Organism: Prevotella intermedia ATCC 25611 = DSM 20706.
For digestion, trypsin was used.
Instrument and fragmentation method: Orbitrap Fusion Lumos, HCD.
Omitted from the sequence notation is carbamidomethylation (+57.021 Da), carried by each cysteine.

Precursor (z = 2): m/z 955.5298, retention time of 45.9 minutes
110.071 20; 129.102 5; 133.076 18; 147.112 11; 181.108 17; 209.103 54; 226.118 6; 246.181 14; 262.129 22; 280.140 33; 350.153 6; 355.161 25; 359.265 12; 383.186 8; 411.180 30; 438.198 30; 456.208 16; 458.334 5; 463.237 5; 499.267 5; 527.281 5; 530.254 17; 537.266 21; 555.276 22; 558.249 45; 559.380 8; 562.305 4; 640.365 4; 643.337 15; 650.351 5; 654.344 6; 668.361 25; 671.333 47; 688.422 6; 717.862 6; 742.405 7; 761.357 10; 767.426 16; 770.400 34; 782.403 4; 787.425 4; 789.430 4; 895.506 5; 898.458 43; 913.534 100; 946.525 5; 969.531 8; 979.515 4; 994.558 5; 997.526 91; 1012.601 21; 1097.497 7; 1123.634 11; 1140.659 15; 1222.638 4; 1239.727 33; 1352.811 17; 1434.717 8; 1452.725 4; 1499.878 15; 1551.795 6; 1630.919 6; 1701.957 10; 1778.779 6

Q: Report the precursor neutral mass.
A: A neutral mass of 1909.045 Da follows from (m/z − 1.00728) × 2.

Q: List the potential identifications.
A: {"HAAMFIVQVPGAETVIVK": "99%"}

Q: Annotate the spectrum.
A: 110.071 [imm H], 129.102 [y1-H2O], 147.112 [y1], 181.108 [a2], 209.103 [b2], 226.118 [internal-PGA], 246.181 [y2], 262.129 [b3-H2O], 280.140 [b3], 350.153 [internal-AMF], 355.161 [internal-PGAE], 359.265 [y3], 383.186 [a4], 411.180 [b4], 456.208 [internal-PGAET], 458.334 [y4], 463.237 [internal-AMFI], 499.267 [b9 2+], 530.254 [a5], 555.276 [internal-PGAETV], 558.249 [b5], 559.380 [y5], 643.337 [a6], 671.333 [b6], 688.422 [y6], 717.862 [b14-H2O 2+], 742.405 [a7], 770.400 [b7], 898.458 [b8], 913.534 [y9], 946.525 [parent-H2O 2+], 969.531 [a9], 979.515 [b9-H2O], 997.526 [b9], 1012.601 [y10], 1123.634 [y11-NH3], 1140.659 [y11], 1222.638 [b12], 1239.727 [y12], 1352.811 [y13], 1434.717 [b14-H2O], 1452.725 [b14], 1499.878 [y14], 1551.795 [b15], 1630.919 [y15], 1701.957 [y16]

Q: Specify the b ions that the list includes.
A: b2, b3, b4, b5, b6, b7, b8, b9, b12, b14 and b15.

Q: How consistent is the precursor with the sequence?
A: Compared with the calculated m/z (955.5320), the error amounts to -2.4 ppm.